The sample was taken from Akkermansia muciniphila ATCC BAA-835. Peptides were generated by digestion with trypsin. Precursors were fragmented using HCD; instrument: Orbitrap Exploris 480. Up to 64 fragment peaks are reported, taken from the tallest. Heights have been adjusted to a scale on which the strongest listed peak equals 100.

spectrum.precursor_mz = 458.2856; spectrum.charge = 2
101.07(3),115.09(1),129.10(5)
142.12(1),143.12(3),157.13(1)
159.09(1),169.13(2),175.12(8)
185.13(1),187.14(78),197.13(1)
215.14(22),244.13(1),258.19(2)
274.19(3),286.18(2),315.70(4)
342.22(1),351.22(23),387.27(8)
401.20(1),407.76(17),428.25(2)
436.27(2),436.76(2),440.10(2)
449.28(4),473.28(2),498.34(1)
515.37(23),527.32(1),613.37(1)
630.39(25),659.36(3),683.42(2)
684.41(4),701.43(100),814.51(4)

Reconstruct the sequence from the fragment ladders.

With m/z 458.2856 and charge 2+, the precursor has a neutral mass of 914.557 Da.

The y ladder begins at 19.018 (water plus a proton) and is read from the C-terminus:
y1 175.12: +156.10 = R
y2 274.19: +99.07 = V
y3 387.27: +113.08 = L/I
y4 515.37: +128.10 = K
y5 630.39: +115.02 = D
y6 701.43: +71.04 = A
y7 814.51: +113.08 = L/I
From the end of the y ladder to the whole peptide (MH+): 101.05 = T

b series | from N-terminus | start H+ (1.007):
b2 215.14: +214.13 = a gap that could be L/I + T
b3 286.18: +71.04 = A
b4 401.20: +115.02 = D

For the matched peptide, TLADKLVR, the calculated mass is 914.555 Da. Telling L from I takes more than these masses.

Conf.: very high
Fragment assignments: 701.43: y6 | 187.14: a2 | 630.39: y5 | 515.37: y4 | 351.22: y6++ | 215.14: b2 | 407.76: y7++ | 387.27: y3 | 175.12: y1 | 814.51: y7 | 449.28: precursor-H2O++ | 684.41: y6-NH3 | 315.70: y5++ | 274.19: y2 | 286.18: b3 | 258.19: y4++ | 683.42: y6-H2O | 428.25: internal-LADK | 401.20: b4 | 157.13: internal-LA-CO | 613.37: y5-NH3 | 244.13: internal-DK | 185.13: internal-LA | 342.22: y6-H2O++ | 197.13: b2-H2O | 498.34: y4-NH3